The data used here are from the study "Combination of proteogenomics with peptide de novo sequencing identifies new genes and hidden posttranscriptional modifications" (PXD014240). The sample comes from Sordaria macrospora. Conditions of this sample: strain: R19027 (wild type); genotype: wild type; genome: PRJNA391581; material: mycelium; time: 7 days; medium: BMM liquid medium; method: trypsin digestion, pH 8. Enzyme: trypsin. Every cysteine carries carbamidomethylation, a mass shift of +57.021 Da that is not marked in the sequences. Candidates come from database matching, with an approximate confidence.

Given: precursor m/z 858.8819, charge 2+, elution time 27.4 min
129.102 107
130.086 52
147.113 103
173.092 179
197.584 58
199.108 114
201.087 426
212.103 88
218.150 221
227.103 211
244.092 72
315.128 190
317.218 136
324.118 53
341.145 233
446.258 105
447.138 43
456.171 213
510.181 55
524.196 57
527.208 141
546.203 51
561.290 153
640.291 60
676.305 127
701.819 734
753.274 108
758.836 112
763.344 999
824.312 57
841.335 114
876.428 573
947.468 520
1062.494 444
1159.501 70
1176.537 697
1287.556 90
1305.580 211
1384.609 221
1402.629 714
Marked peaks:
y1-H2O	129.10
y1-NH3	130.09
y1	147.11
a2	173.09
int PE-CO	199.11
b2	201.09
int NP	212.10
y2	218.15
int PE	227.10
int EN	244.09
b3	315.13
y3	317.22
int ENP	341.15
y4	446.26
int SDDE	447.14
int PEND	456.17
b5-NH3	524.20
int PENDA	527.21
y5	561.29
int PENDAI	640.29
y13^2	701.82
b7-NH3	753.27
y14^2	758.84
y7	763.34
b8-NH3	824.31
b8	841.34
y8	876.43
y9	947.47
y10	1062.49
y11-NH3	1159.50
y11	1176.54
y12-H2O	1287.56
y12	1305.58
y13-H2O	1384.61
y13	1402.63
Assignment: AENPENDAISDDEVAK
Confidence in the match: 99%
Modified residues: none
Elemental formula: C69H109N19O32
Backbone bonds with an ion: 13 of 15
Source protein: Uncharacterized protein (SMACR_01495, A0A8S8ZLF6)
Protein positions: 49-64
Taxon: Sordaria macrospora
Observed mass: 1715.749 Da
Residues the ladder does not order: A1-E2, S10-D11